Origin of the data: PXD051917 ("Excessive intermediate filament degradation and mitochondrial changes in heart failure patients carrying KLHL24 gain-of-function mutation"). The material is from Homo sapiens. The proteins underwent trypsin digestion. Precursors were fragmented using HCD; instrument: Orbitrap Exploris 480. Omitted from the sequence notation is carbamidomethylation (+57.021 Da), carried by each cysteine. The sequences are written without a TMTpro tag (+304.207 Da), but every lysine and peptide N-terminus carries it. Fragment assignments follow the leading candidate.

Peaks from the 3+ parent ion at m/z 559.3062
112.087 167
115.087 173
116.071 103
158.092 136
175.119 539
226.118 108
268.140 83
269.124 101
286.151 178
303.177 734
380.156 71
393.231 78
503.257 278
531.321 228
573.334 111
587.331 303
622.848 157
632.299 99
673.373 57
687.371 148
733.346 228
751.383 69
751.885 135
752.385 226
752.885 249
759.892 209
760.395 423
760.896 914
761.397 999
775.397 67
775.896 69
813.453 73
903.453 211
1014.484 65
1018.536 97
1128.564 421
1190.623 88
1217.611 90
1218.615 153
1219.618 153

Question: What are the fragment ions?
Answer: y1 at 175.119; y2 at 303.177; y4 at 503.257; y5 at 632.299; y6 at 733.346; y8 at 903.453; y10 at 1128.564; b8(2+) at 587.331; b9(2+) at 622.848; b10(2+) at 687.371; y1-17 at 158.092; y2-17 at 286.151; y9-17 at 1014.484; b2-17 at 531.321; b5-17 at 813.453; internal PQ at 226.118; R-17 immonium at 112.087

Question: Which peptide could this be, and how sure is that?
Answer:
  SRPQGLTEAEQR | almost certain, 99%

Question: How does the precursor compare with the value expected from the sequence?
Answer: The error is -0.4 ppm relative to the theoretical m/z of 559.3064.

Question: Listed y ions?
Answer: y1, y2, y4, y5, y6, y8 and y10.